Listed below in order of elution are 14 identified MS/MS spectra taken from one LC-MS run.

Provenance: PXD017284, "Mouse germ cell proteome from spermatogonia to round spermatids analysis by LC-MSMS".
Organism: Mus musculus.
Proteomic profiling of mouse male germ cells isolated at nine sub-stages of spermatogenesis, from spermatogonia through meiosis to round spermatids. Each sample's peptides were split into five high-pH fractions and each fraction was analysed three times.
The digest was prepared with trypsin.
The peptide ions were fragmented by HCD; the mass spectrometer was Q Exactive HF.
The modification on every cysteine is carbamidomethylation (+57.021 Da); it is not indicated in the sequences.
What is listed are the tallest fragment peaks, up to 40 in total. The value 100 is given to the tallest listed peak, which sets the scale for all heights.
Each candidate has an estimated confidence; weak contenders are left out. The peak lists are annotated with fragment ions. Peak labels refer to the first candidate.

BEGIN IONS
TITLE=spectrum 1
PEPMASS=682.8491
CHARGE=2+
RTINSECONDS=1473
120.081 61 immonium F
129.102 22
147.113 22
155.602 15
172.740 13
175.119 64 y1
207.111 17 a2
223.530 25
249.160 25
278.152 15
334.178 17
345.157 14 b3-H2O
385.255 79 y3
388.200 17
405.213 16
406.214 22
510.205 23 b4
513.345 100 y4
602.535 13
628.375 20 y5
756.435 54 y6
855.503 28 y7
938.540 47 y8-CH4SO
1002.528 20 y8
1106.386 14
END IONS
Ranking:
#1 FSQM[Oxidation]VQDKPLR (confident)
Mods: oxidation on M4 | Share of listed intensity explained: 69% | Bond coverage: 7 of 10 | Source protein: Coiled-coil domain-containing protein 86 (Ccdc86, Q9JJ89)

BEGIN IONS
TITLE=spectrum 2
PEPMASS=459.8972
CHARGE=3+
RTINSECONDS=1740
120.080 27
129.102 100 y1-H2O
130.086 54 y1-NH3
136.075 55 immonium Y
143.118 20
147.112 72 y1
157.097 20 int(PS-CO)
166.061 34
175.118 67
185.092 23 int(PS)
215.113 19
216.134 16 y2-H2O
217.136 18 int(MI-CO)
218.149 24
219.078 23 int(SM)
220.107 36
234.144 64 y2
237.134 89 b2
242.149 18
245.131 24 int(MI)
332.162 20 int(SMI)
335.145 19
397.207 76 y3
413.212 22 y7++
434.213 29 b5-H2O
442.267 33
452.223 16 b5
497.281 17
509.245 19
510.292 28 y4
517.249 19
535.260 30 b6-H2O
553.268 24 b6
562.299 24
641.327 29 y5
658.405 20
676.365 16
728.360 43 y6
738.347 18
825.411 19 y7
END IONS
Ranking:
#1 VHGGTTPSMIYSK (confident)
Mods: none | Share of listed intensity explained: 68% | Bond coverage: 9 of 12 | Source protein: E3 ubiquitin-protein ligase RNF213 (Rnf213, E9Q555)

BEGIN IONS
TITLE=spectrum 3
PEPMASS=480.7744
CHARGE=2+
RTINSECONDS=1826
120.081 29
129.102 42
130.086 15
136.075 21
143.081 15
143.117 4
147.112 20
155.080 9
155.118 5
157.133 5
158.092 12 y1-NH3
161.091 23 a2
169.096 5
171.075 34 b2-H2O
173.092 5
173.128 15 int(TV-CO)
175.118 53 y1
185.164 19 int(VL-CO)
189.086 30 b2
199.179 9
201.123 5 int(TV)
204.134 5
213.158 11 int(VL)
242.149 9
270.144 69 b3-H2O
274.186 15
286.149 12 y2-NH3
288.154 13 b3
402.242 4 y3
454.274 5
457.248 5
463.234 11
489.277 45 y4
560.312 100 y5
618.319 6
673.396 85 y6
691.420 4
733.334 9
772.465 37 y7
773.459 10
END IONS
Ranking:
#1 STVLASVQR (confident)
Mods: none | Share of listed intensity explained: 68% | Bond coverage: 6 of 8 | Source protein: Exportin-6 (Xpo6, Q924Z6)

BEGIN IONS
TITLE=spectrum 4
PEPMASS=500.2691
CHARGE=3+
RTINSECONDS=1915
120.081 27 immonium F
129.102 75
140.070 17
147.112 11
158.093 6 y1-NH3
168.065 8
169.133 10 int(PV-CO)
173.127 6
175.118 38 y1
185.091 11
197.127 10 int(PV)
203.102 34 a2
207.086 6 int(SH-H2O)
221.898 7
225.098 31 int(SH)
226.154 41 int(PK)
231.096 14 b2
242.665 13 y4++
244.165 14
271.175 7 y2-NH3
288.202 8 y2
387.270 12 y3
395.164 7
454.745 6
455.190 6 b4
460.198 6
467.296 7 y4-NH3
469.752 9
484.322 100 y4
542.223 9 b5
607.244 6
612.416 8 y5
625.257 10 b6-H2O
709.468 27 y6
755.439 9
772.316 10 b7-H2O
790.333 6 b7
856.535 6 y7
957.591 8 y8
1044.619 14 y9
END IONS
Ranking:
#1 TESHSTFPKPVLR (confident)
Mods: none | Share of listed intensity explained: 71% | Bond coverage: 10 of 12

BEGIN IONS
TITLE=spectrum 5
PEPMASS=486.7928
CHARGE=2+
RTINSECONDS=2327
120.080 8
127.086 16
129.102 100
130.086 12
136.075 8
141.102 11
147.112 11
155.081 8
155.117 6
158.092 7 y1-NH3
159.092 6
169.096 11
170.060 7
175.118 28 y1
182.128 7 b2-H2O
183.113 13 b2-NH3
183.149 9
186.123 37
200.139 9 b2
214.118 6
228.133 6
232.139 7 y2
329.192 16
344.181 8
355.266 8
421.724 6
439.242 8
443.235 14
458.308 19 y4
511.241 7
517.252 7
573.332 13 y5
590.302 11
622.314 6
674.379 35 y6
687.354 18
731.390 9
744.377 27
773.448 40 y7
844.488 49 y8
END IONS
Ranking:
#1 KAVTDLLGR (confident)
Mods: none | Share of listed intensity explained: 36% | Bond coverage: 7 of 8 | Source protein: Actin nucleation-promoting factor WASL (Wasl, Q91YD9)
Likely co-fragmented peptide: AGVGPFNPGR, charge 2, m/z 486.25; its peaks: 228.133 b3; 329.192 y3; 443.235 y4; 590.302 y5; 687.354 y6; 744.377 y7

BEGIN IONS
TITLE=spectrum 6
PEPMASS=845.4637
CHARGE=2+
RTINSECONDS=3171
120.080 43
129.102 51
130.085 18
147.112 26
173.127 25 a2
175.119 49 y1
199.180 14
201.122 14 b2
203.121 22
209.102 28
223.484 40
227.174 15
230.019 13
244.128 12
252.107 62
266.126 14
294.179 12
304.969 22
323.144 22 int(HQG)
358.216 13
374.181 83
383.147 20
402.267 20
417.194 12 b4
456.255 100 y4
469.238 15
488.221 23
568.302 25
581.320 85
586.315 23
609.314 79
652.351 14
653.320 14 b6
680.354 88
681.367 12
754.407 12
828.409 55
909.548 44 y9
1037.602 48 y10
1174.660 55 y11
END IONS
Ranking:
#1 TVDTVHQGLGLLPPSR (fairly confident)
Mods: none | Share of listed intensity explained: 29% | Bond coverage: 7 of 15

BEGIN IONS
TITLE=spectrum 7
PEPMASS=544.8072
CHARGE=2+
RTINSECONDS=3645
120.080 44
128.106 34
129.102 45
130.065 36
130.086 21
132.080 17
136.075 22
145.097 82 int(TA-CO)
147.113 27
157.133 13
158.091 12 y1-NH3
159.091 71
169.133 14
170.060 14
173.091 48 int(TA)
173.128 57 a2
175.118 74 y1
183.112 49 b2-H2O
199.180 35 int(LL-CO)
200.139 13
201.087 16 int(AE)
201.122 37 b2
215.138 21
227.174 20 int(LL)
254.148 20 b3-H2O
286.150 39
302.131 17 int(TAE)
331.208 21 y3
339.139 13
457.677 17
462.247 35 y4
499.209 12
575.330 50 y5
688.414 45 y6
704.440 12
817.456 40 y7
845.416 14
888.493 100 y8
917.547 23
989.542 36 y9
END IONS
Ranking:
#1 VTAELLMGVR (confident)
Mods: none | Share of listed intensity explained: 60% | Bond coverage: 8 of 9 | Source protein: PAX-interacting protein 1 (Paxip1, Q6NZQ4)

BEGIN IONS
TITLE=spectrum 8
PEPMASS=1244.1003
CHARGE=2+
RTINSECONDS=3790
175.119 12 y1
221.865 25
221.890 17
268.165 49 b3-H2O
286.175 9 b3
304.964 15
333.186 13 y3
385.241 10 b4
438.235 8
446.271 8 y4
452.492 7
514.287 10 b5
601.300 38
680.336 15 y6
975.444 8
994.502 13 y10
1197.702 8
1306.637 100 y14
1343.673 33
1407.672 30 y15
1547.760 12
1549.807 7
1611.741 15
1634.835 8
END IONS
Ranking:
#1 ATLVESSTSGFTPSGAGASVSM[Oxidation]IASR (fairly confident)
Mods: oxidation on M22 | Share of listed intensity explained: 57% | Bond coverage: 10 of 25 | Source protein: Nuclear autoantigenic sperm protein (Nasp, Q99MD9)

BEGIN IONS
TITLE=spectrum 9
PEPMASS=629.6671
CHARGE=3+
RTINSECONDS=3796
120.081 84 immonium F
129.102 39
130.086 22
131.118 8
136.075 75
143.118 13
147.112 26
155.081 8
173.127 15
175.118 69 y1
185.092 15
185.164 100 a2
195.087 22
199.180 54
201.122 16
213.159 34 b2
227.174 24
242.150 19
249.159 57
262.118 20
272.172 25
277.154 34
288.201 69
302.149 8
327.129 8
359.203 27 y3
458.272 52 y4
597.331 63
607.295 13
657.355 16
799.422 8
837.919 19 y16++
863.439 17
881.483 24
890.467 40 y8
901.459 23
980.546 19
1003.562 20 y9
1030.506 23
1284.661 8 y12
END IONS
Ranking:
#1 VLSTTTSGHLGFLDVPSR (fairly confident)
Mods: none | Share of listed intensity explained: 37% | Bond coverage: 7 of 17 | Source protein: WD repeat-containing protein 90 (Wdr90, Q6ZPG2)

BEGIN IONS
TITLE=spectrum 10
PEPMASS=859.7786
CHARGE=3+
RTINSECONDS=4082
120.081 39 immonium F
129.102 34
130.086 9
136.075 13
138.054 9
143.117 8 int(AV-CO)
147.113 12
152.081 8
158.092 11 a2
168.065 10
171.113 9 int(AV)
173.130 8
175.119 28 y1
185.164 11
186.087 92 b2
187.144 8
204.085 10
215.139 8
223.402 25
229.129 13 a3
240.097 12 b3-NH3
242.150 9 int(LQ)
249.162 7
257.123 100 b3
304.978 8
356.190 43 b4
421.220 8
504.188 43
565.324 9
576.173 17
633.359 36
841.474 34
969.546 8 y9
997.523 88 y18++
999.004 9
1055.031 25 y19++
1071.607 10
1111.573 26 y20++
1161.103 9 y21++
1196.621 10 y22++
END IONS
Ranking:
#1 NAAVIDPLQFHMGVDRPGVTNVAR (fairly confident)
Mods: none | Share of listed intensity explained: 61% | Bond coverage: 7 of 23 | Source protein: Ribosomal protein S6 kinase alpha-5 (Rps6ka5, Q8C050)

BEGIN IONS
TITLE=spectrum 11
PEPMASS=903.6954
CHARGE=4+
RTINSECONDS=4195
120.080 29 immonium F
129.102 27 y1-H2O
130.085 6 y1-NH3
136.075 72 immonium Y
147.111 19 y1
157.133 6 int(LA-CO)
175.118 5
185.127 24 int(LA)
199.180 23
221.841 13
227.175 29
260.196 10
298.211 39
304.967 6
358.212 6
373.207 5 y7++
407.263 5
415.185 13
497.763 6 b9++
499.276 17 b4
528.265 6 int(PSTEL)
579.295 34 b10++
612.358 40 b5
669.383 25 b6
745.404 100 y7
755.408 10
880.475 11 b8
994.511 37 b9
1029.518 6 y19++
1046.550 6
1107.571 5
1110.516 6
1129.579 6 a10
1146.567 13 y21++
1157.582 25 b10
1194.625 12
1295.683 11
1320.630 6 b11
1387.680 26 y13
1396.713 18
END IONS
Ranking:
#1 RGWVLGPNNYYSFASQQQKPEDSTIPSTELAK (fairly confident)
Mods: none | Share of listed intensity explained: 72% | Bond coverage: 11 of 31 | Source protein: 26S proteasome non-ATPase regulatory subunit 8 (Psmd8, Q9CX56)

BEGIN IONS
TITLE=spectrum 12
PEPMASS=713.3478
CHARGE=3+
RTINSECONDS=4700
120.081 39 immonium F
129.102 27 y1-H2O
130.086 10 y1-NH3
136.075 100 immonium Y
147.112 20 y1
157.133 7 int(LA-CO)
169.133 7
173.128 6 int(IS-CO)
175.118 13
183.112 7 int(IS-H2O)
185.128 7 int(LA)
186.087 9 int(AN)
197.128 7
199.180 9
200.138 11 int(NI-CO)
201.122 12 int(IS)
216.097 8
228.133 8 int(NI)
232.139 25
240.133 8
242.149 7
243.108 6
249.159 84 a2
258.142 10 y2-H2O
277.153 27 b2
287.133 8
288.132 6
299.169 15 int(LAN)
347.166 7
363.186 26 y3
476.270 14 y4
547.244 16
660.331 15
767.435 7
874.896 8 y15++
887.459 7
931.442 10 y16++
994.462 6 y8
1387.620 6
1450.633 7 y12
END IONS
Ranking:
#1 YILANIGDHFCQMVISEK (fairly confident)
Mods: only the fixed ones | Share of listed intensity explained: 74% | Bond coverage: 7 of 17 | Source protein: Lysine-specific demethylase 3A (Kdm3a, Q6PCM1)

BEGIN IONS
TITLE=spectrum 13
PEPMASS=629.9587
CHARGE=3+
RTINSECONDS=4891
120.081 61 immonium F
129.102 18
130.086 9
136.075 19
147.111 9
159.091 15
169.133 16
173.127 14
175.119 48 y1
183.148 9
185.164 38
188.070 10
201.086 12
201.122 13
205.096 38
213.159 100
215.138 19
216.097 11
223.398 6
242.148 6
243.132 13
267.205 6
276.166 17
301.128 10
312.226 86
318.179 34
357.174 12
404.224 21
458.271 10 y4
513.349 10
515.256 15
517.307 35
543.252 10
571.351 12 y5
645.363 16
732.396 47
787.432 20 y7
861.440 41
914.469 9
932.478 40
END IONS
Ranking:
#1 SCQFVSNFMSELSPVR (fairly confident)
Mods: only the fixed ones | Share of listed intensity explained: 16% | Bond coverage: 4 of 15 | Source protein: Mini-chromosome maintenance complex-binding protein (Mcmbp, Q8R3C0)
Likely co-fragmented peptide: LENWITSLAESQLQTR, charge 3, m/z 630.33; its peaks: 243.132 b2; 276.166 y2; 357.174 b3; 404.224 y3; 517.307 y4; 732.396 y6; 861.440 y7; 932.478 y8

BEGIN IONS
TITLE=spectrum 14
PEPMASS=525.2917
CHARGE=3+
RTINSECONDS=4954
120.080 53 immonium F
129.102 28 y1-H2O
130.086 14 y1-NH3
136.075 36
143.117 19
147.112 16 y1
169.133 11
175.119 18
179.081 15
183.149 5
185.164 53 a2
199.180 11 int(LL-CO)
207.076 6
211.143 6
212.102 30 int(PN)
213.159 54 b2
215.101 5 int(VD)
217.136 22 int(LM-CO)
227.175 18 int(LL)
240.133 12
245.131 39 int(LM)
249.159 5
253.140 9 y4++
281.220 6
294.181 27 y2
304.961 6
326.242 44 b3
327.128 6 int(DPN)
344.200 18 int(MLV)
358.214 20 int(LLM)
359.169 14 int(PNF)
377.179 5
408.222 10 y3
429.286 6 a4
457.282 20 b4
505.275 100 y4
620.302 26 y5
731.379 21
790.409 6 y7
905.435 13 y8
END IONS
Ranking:
#1 VLLMLVDGIDPNFK (confident)
Mods: none | Share of listed intensity explained: 79% | Bond coverage: 10 of 13 | Source protein: Histone-lysine N-methyltransferase EHMT1 (Ehmt1, Q5DW34)